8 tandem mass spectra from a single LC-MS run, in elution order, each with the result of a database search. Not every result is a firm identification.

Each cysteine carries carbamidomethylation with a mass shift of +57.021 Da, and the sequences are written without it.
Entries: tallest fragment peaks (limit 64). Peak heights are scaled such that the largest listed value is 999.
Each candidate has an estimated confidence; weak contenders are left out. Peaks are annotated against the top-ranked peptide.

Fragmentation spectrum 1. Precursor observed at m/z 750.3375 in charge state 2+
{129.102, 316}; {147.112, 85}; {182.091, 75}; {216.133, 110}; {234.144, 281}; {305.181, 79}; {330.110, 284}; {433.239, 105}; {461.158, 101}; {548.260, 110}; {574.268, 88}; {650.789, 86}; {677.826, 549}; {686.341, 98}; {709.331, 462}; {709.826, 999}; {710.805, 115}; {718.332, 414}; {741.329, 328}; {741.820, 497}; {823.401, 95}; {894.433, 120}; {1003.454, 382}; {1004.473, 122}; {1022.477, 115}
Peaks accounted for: y1 +K (147.11), y2 +S (234.14), y3 +A (305.18), y4 +Q (433.24), y5 +D (548.26), y7 +M[+15.9949]K (823.40), y8 +A (894.43), y11^2 +M[+15.9949]MQ (650.79), y1-18 (129.10), y2-18 (216.13), y9-18 (1004.47), b2-18 (182.09), b3-17 (330.11), prec-64^2 (718.33), prec-18^2 (741.33), prec-17^2 (741.82)
Proposed sequence: QAM[+15.9949]MQAM[+15.9949]KDQASK
Reliability: more likely than not, 80%
Next best: QAMM[+15.9949]QAM[+15.9949]KDQASK - less likely, 15%
Measured neutral mass: 1498.660 Da

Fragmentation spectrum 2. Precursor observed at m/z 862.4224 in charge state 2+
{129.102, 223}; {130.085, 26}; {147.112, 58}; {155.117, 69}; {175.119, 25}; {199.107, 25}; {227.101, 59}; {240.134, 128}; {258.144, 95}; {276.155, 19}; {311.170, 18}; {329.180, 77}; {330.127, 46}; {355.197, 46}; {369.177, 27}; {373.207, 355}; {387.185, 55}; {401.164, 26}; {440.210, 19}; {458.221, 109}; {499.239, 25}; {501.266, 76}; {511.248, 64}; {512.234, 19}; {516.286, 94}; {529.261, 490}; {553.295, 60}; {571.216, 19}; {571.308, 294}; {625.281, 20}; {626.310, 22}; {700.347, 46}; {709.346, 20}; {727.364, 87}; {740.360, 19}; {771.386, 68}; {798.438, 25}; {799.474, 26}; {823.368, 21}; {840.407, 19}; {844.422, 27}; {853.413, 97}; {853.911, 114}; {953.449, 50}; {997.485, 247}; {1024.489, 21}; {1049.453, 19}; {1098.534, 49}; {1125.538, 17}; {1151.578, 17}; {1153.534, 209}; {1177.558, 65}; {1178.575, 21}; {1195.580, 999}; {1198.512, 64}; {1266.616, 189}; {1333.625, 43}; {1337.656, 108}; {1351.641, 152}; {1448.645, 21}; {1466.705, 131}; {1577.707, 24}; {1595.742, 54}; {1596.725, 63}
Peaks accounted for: y1 +K (147.11), y2 +E (276.16), y3 +P (373.21), y5 +PT (571.31), y6 +E (700.35), y7 +A (771.39), y9 +PE (997.49), y9^2 (499.24), y10 +T (1098.53), y11 +P (1195.58), y12 +A (1266.62), y13 +A (1337.66), y14 +E (1466.71), y15 +E (1595.74), b2 +KE (258.14), b3 +E (387.19), b4 +A (458.22), b5 +A (529.26), b6 +P (626.31), b7 +T (727.36), b9 +PE (953.45), b10 +A (1024.49), b11 +E (1153.53), b13 +PT (1351.64), b15 +PE (1577.71), y1-18 (129.10), y1-17 (130.09), y3-18 (355.20), y5-18 (553.30), y11-18 (1177.56), y11-17 (1178.58), b2-18 (240.13), b3-18 (369.18), b4-18 (440.21), b5-18 (511.25), b5-17 (512.23), b7-18 (709.35), b13-18 (1333.63), a5 (501.27), a11 (1125.54), prec-18^2 (853.41), prec-17^2 (853.91), internal PT (199.11), internal PE (227.10), internal EEA (330.13), internal EEAA (401.16), internal PTPEAE (625.28)
Proposed sequence: KEEAAPTPEAEPTPEK
Reliability: almost certain, 99%
Formula: C74H118N18O29 | Protein: EF-hand domain-containing protein (100115182, K7IPE2) | Measured neutral mass: 1722.830 Da

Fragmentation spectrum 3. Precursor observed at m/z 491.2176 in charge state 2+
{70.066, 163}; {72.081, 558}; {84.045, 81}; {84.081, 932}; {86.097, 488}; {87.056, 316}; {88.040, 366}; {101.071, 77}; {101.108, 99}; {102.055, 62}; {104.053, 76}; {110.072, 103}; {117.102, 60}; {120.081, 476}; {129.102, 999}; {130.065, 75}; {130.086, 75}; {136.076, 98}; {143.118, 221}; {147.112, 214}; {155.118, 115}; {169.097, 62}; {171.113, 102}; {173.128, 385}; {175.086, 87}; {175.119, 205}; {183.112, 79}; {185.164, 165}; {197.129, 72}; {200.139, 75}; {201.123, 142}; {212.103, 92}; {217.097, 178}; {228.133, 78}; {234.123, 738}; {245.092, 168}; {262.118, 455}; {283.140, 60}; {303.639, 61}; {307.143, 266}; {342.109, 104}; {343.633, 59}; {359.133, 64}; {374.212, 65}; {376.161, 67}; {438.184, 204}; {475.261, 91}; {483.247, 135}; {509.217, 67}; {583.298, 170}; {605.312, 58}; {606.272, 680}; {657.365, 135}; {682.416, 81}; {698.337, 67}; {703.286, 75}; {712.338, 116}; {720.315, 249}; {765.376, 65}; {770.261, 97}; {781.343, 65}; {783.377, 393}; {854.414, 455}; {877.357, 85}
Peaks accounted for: y1 +K (147.11), y2 +C (307.14), y3 +M (438.18), y4 +A (509.22), y5 +P (606.27), y5^2 (303.64), y6 +N (720.32), b2 +NF (262.12), b3 +N (376.16), y1-18 (129.10), y1-17 (130.09), y6-17 (703.29), b2-17 (245.09), b3-17 (359.13), a1 (87.06), a2 (234.12), internal NPA (283.14), P immonium (70.07), K-17 immonium (84.08), K immonium (101.11), M immonium (104.05), F immonium (120.08)
Proposed sequence: NFNPAMCK
Reliability: almost certain, 99%
Formula: C41H64N12O12S2 | Protein: Succinyl-CoA:3-ketoacid-coenzyme A transferase (A0A7M7LMG6) | Measured neutral mass: 980.421 Da
Likely co-fragmented peptide: KAAEFNFR, 2+, precursor 491.76. Ions: y1 (175.12), b2 (200.14), y4 (583.30), y5 (712.34), y6 (783.38), y7 (854.41)

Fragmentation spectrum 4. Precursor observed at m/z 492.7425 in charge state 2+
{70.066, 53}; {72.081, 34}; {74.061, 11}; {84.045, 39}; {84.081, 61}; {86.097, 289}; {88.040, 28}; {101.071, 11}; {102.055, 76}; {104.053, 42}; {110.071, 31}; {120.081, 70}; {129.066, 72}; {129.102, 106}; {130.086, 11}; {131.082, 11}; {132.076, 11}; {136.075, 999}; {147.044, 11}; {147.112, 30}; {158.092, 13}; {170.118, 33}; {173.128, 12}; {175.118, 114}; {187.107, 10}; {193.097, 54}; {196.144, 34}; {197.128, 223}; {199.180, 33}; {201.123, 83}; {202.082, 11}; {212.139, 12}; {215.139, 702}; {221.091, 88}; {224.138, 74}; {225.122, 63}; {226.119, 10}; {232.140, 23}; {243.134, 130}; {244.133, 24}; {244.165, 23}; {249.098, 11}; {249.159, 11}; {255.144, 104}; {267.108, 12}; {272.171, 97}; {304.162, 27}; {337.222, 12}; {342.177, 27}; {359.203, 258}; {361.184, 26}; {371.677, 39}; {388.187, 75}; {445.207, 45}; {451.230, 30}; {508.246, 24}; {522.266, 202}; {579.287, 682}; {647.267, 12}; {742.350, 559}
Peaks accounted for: y1 +R (175.12), y2 +P (272.17), y3 +S (359.20), y4 +Y (522.27), y5 +G (579.29), y6 +Y (742.35), y6^2 (371.68), b2 +EI (243.13), y1-17 (158.09), y2-17 (255.14), y3-17 (342.18), b2-18 (225.12), b3-18 (388.19), b4-18 (445.21), a1 (102.06), a2 (215.14), internal YG-28 (193.10), internal YG (221.09), P immonium (70.07), E-18 immonium (84.05), L/I immonium (86.10), Y immonium (136.08)
Proposed sequence: EIYGYSPR
Reliability: almost certain, 99%
Formula: C45H65N11O14 | Protein: Myofilin (100120906, A0A7M7H4W4) | Measured neutral mass: 983.470 Da

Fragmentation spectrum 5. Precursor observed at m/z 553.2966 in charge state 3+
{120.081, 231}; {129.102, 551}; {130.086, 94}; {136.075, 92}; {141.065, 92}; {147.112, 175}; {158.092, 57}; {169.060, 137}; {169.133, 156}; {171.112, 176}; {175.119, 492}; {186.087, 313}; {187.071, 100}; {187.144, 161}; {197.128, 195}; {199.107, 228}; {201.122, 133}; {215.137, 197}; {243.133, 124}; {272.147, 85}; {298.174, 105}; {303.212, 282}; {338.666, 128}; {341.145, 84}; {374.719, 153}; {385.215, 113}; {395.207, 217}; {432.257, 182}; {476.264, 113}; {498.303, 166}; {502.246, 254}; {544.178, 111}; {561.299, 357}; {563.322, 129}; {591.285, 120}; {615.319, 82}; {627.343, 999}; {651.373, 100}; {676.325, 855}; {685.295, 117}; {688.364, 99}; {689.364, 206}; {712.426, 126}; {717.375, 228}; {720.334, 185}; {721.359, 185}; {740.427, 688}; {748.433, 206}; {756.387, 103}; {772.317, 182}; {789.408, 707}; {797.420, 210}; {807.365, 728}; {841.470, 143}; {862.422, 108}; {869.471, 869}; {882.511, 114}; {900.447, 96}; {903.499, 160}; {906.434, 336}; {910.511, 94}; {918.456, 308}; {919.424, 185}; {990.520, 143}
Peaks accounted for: y1 +R (175.12), y2 +K (303.21), y3 +E (432.26), y4 +E (561.30), y5 +D (676.33), y5^2 (338.67), y6 +L (789.41), y6^2 (395.21), y7 +E (918.46), b3 +IRD (385.22), b4 +L (498.30), b5 +E (627.34), b6 +L (740.43), b7 +E (869.47), y1-17 (158.09), y4-18^2 (272.15), y7-18 (900.45), internal LE-28 (215.14), internal LE (243.13)
Proposed sequence: IRDLELELDEEKR
Reliability: almost certain, 99%
Formula: C70H120N20O26 | Protein: Paramyosin (100114679, A0A7M7H8N9) | Measured neutral mass: 1656.868 Da
Likely co-fragmented peptide: TPVSEDMLGR, 2+, precursor 552.77. Ions: b2 (199.11), b3 (298.17), y4 (476.26), y6 (720.33), y7 (807.37), y8 (906.43)

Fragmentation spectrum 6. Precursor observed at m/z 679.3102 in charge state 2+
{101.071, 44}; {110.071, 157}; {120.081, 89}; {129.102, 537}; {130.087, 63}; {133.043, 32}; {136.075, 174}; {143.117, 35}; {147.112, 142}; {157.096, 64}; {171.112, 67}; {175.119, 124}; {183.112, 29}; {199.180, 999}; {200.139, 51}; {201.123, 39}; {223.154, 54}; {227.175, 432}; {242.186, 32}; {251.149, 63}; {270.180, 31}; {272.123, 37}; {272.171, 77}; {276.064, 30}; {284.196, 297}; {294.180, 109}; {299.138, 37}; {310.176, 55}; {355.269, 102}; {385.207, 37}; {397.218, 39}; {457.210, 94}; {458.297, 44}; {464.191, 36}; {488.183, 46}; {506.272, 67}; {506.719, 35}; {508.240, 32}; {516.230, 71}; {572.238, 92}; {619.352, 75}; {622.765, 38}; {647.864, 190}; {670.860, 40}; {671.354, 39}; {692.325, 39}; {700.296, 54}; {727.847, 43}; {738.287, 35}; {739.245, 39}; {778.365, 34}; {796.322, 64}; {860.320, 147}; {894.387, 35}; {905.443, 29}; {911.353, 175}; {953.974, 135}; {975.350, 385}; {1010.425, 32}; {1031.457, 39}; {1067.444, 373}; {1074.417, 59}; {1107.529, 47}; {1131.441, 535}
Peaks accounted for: y1 +K (147.11), y2 +Y (310.18), y3 +M[+15.9949] (457.21), y4 +D (572.24), y5 +Q (700.30), y6 +C (860.32), y7 +D (975.35), y7^2 (488.18), y8 +V (1074.42), y9 +G (1131.44), y10^2 +L (622.77), b2 +LL (227.18), b3 +G (284.20), y1-18 (129.10), y1-17 (130.09), y4-64 (508.24), y6-64 (796.32), y7-64 (911.35), y8-64 (1010.43), y9-64 (1067.44), a2 (199.18), internal LG-28 (143.12), internal GV (157.10), internal LG (171.11), internal LGV (270.18), internal GVD (272.12), internal DC (276.06), internal LGVD (385.21), Q immonium (101.07), C(cam) immonium (133.04), Y immonium (136.08)
Proposed sequence: LLGVDCQDM[+15.9949]YK
Reliability: almost certain, 99%
Formula: C57H92N14O20S2 | Measured neutral mass: 1356.606 Da

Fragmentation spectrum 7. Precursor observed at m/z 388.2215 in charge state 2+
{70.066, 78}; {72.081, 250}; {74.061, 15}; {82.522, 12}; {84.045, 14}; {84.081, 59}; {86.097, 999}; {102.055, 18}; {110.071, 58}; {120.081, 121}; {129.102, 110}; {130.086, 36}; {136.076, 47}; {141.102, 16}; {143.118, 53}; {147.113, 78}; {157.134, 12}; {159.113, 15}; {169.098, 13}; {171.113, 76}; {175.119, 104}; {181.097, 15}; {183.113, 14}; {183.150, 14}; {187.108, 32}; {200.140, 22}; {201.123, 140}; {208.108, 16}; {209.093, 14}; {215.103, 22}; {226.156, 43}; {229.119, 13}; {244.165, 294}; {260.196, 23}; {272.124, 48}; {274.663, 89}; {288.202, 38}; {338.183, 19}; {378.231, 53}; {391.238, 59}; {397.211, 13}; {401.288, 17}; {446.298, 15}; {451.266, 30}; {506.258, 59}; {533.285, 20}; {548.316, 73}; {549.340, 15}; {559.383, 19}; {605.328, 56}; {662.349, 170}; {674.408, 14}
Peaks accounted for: y1 +K (147.11), y2 +P (244.17), y3 +F (391.24), y4 +D (506.26), y5 +V (605.33), y6 +G (662.35), b2 +LG (171.11), y1-18 (129.10), y1-17 (130.09), y2-18 (226.16), a2 (143.12), internal VD-28 (187.11), internal VD (215.10), internal GVD (272.12), P immonium (70.07), V immonium (72.08), K-17 immonium (84.08), L/I immonium (86.10), F immonium (120.08)
Proposed sequence: LGVDFPK
Reliability: almost certain, 99%
Formula: C37H58N8O10 | Protein: UDP-N-acetylglucosamine diphosphorylase (100118725, A0A7M7G7M0) | Measured neutral mass: 774.428 Da

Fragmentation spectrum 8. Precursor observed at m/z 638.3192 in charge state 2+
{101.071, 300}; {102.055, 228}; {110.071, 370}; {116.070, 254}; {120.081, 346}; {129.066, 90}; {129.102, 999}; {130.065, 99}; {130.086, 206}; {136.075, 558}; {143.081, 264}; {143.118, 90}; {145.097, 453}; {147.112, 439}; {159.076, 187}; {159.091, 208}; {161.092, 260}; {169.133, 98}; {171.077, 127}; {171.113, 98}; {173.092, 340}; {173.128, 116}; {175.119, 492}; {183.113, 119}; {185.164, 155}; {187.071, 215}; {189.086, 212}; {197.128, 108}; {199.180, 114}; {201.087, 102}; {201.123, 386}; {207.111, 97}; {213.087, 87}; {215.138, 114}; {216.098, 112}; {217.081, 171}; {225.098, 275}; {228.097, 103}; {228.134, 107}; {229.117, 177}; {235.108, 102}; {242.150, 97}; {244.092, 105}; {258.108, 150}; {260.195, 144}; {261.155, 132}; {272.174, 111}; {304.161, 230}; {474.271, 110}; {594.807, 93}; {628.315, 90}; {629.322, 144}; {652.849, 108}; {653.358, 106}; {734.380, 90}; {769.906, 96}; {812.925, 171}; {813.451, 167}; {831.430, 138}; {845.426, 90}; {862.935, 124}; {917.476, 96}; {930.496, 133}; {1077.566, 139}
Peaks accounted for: y1 +K (147.11), y2 +L (260.20), b2 +QS (216.10), y1-18 (129.10), y1-17 (130.09), a1 (101.07), prec-18^2 (629.32), E immonium (102.06)
Proposed sequence: QSDDQLETVLK
Reliability: about even, 55%
Next best: none of these - about even, 45%
Measured neutral mass: 1274.624 Da

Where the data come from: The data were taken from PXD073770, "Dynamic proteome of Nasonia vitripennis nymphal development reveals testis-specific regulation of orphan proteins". The specimen is from Nasonia vitripennis. Cleaved with trypsin. What were the spectra measured on? Q Exactive HF.